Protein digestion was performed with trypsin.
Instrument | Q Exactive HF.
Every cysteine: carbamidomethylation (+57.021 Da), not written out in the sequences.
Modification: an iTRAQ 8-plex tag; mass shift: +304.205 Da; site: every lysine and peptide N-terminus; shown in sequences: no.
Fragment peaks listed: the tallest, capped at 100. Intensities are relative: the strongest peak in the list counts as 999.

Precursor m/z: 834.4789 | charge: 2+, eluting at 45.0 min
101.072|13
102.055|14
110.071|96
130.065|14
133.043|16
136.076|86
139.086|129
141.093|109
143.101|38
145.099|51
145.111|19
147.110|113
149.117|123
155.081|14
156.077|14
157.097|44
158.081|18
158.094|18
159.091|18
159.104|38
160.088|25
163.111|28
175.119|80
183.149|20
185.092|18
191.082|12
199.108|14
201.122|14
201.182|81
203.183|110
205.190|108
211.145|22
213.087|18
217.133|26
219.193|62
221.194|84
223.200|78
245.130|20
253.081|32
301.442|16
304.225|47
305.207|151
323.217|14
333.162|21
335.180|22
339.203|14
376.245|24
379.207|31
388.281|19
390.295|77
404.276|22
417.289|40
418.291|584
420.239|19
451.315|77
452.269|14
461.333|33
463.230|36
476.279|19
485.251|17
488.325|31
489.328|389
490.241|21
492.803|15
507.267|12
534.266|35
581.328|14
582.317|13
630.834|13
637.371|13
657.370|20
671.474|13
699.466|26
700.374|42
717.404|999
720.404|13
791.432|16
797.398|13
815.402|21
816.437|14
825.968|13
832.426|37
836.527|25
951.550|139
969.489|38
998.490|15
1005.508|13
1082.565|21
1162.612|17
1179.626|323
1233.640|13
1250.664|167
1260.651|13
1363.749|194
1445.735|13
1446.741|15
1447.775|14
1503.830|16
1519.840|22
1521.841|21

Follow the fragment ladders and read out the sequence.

With a charge of 2+, the precursor at m/z 834.4789 amounts to 1666.943 Da as a neutral molecule.

y ions read from the C-terminal end; the starting point is water plus a proton (19.018):
y1 175.119: +156.101 = R
y3 379.207: +204.088 = tentatively F + G, order unknown
y4 507.267: +128.060 = Q
y6 717.404: +210.137 = tentatively L/I + P, order unknown
y7 832.426: +115.022 = D
y8 969.489: +137.063 = H
y9 1082.565: +113.076 = L/I
y10 1179.626: +97.061 = P
y11 1250.664: +71.038 = A
Spacing between the final y ion and MH+: 417.29 = L/I with the terminal +304.21

b series, N-terminal end first, starting from the mass of a proton (1.007):
b1 418.291: +417.284 = L/I with the terminal +304.21
b2 489.328: +71.037 = A
b4 699.466: +210.138 = tentatively L/I + P, order unknown
b5 836.527: +137.061 = H
b6 951.550: +115.023 = D

From these steps alone: LAPLHD[gap 210.137]Q[gap 204.088]R. Mass does not tell L from I, so L stands for either.

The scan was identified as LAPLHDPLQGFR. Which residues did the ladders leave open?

210.137: PL, 210.137 by calculation
204.088: GF, 204.090 by calculation
Calculated mass 1666.946 Da; observed 1666.943 Da.

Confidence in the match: 0.99
Ions assigned:
ion	m/z
imm. Q	101.072
imm. H	110.071
y1-NH3	158.094
y1	175.119
internal PL-CO	183.149
internal DP-CO	185.092
internal PL	211.145
internal DP	213.087
internal PLQ	339.203
y3	379.207
a1	390.295
b1	418.291
a2	461.333
internal PLHD	463.230
b6 2+	476.279
y8 2+	485.251
b2	489.328
y4-NH3	490.241
y4	507.267
a4	671.474
b4	699.466
y6-NH3	700.374
y6	717.404
y7-NH3	815.402
precursor-NH3 2+	825.968
y7	832.426
b5	836.527
b6	951.550
y8	969.489
y9	1082.565
y10-NH3	1162.612
y10	1179.626
y11-NH3	1233.640
y11	1250.664